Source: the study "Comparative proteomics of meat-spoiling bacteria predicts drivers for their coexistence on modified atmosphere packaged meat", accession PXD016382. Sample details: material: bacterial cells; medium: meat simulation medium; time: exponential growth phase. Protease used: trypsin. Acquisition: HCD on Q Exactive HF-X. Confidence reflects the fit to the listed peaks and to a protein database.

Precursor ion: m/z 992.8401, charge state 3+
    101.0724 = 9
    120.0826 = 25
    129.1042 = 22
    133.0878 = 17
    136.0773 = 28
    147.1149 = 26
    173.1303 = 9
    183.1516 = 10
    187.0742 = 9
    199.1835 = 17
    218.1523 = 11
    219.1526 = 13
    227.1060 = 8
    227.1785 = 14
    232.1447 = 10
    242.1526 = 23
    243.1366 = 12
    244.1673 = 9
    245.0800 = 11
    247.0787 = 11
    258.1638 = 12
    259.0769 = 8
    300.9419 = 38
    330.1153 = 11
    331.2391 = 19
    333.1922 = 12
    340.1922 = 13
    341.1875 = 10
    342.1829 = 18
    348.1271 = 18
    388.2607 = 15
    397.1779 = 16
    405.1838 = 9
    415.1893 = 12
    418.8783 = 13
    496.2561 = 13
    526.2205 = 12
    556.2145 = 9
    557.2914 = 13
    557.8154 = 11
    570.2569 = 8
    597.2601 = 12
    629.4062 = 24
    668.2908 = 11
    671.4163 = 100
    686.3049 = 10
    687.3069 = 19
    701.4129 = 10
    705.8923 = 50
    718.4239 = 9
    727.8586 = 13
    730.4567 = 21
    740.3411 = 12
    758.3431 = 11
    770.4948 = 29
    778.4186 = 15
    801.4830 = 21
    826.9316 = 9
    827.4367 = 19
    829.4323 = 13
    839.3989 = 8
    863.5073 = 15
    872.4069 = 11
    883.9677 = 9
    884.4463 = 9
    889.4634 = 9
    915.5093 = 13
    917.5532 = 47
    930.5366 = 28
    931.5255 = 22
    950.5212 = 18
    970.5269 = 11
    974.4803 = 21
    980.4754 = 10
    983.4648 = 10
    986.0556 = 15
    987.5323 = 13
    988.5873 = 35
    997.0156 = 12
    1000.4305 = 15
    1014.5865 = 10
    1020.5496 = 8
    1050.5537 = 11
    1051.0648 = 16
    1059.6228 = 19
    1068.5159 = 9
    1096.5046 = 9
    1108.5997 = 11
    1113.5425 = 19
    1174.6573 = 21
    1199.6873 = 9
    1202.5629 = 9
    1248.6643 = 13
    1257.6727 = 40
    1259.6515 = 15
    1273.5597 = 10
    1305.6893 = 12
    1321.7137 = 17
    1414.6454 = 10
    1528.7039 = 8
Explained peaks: 101.0724 (Imm-Q); 120.0826 (Imm-F); 129.1042 (y1-H2O); 147.1149 (y1); 218.1523 (y2); 242.1526 (int(GIA)); 244.1673 (y5²⁺); 259.0769 (b2-H2O); 330.1153 (b3-H2O); 331.2391 (y3); 340.1922 (int(PEL)); 341.1875 (int(PSVG)); 348.1271 (b3); 388.2607 (y4); 405.1838 (int(FDAA)); 415.1893 (int(IDGE)); 556.2145 (b5-H2O); 671.4163 (y7); 687.3069 (b6); 740.3411 (b7-H2O); 758.3431 (b7); 770.4948 (y8); 872.4069 (b8); 917.5532 (y9); 988.5873 (y10); 1000.4305 (b9); 1059.6228 (y11); 1096.5046 (b10-NH3); 1113.5425 (b10); 1174.6573 (y12); 1257.6727 (y24-H2O²⁺); 1321.7137 (y13); 1414.6454 (b13)
Assignment: EM(+15.99)APELANQIDGELQFDAAFVPSVGIAK
Conf.: confident
Modified residues: oxidation on M2; Precursor error: +13.4 ppm; Intensity explained: 41%; Cleavages seen: 19 of 27; Protein: Phosphate acetyltransferase (pta, A0AB35FYY9); Protein positions: 228-255; Precursor neutral mass: 2975.498 Da; Residues the ladder does not order: E1-A3, P4-L6, D11-E13, L14-Q15, P22-S23